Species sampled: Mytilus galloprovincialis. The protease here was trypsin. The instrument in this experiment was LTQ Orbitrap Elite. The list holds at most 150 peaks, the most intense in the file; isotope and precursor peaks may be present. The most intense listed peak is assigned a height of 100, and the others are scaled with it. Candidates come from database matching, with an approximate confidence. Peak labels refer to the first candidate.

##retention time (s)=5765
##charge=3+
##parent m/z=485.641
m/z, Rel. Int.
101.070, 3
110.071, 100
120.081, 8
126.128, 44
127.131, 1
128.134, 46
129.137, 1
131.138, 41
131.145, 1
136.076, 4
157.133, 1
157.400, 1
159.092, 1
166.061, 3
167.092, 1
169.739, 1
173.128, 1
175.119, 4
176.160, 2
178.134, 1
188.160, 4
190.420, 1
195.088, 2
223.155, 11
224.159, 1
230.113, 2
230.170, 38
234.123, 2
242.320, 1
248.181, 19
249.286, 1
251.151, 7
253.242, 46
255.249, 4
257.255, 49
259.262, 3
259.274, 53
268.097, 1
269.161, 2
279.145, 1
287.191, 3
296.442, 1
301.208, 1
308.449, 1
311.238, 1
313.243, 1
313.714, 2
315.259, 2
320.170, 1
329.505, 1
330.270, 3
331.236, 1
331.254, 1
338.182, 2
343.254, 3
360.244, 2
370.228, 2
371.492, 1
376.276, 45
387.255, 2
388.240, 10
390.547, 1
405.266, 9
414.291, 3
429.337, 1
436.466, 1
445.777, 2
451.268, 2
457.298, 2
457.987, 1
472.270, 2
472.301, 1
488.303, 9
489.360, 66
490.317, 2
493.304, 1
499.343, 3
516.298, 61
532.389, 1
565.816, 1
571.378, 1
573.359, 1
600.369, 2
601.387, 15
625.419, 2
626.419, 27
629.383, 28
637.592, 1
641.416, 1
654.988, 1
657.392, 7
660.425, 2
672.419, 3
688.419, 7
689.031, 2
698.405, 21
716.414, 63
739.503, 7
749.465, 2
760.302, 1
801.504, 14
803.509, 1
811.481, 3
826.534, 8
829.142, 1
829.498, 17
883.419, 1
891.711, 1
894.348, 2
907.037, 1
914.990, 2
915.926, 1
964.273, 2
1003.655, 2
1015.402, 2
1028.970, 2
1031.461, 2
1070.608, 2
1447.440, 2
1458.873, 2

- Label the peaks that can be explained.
  101.070 (immonium Q); 110.071 (immonium H); 126.128 (reporter); 127.131 (reporter); 128.134 (reporter); 129.137 (reporter); 131.138 (reporter); 131.145 (reporter); 223.155 (internal-LH-28); 224.159 (internal-LH-28 isotope); 230.113 (internal-TQ); 230.170 (tag ion); 251.151 (internal-LH); 287.191 (b1); 313.714 (y3^2); 320.170 (internal-SLH-18); 338.182 (internal-SLH); 360.244 (a2); 370.228 (b2-18); 376.276 (y1); 388.240 (b2); 451.268 (internal-ISLH); 488.303 (a3); 489.360 (y2); 516.298 (b3); 601.387 (a4); 626.419 (y3); 629.383 (b4); 688.419 (a5); 698.405 (b5-18); 716.414 (b5); 739.503 (y4); 801.504 (a6); 811.481 (b6-18); 826.534 (y5); 829.498 (b6)

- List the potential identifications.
  [TMT6plex]-GTQISLHLK[TMT6plex]
Probability: 0.99

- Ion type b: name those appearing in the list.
  b1, b2, b3, b4, b5 and b6.